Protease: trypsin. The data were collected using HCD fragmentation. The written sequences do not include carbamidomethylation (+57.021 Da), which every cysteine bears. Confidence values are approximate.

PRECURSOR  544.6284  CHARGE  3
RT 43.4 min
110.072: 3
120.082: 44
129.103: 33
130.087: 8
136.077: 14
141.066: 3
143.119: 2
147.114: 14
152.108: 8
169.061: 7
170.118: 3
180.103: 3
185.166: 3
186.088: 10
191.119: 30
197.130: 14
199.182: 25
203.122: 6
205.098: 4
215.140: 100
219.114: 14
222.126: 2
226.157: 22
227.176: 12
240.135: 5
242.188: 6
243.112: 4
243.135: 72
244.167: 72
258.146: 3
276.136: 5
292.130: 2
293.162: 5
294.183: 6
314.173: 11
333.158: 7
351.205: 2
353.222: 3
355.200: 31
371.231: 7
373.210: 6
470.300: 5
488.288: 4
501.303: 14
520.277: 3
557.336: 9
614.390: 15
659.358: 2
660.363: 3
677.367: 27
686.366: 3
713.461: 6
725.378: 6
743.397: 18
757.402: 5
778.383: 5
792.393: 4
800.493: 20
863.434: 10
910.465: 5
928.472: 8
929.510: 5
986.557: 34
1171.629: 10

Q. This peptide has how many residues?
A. It contains 15 residues.

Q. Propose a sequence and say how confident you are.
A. LEAFGQGESVLKEPK [0.99]

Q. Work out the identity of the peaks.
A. {"215.140": "a2", "243.135": "b2", "244.167": "y2", "120.082": "imm(F)", "986.557": "y9", "129.103": "y1-18", "355.200": "y3-18", "191.119": "AF-28 internal", "226.157": "y2-18", "800.493": "y7", "614.390": "y5", "147.114": "y1", "219.114": "AF internal", "501.303": "y4", "314.173": "b3", "186.088": "GQ internal", "1171.629": "y11", "130.087": "y1-17", "333.158": "FGQ internal", "371.231": "LKE internal", "713.461": "y6", "242.188": "LK internal", "373.210": "y3", "240.135": "KE-18 internal", "276.136": "AFG internal", "470.300": "VLKE internal", "205.098": "FG internal", "243.112": "GQG internal", "258.146": "KE internal", "353.222": "LKE-18 internal", "686.366": "y13-18^2"}